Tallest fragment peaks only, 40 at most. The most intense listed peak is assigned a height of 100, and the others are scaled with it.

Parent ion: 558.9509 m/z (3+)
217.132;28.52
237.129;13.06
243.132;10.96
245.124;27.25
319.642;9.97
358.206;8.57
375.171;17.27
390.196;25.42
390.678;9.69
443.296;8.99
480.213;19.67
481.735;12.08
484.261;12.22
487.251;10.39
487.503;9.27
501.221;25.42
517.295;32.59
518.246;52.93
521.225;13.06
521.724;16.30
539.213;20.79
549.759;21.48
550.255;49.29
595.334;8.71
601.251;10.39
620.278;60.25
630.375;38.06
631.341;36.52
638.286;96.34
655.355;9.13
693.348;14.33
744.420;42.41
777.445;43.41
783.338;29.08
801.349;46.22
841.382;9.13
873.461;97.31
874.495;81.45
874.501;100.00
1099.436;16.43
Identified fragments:
y4	517.295
y5	630.375
y6	777.445
y7	874.501
b2	237.129
b4	480.213
b6	638.286
b6 2+	319.642
b7	801.349
b6-H2O	620.278
b7-H2O	783.338
Peptide candidates:
  HVQDASYPFLIQEK (highly likely, 90%)
Mods: none | Formula: C77H115N19O23 | Calculated mass: 1673.8413 Da | Error: -6.2 ppm | Bond coverage: 7 of 13 | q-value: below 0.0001 | Order not shown by the fragments: H1-V2, Q3-D4, A5-S6, I11-K14
Probably mixed in: MIELLQADGK, 2+, precursor 559.29. Ions: y4 390.196, y6 631.341, y7 744.420, y8 873.461

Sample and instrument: The peptides come from proteins digested with trypsin.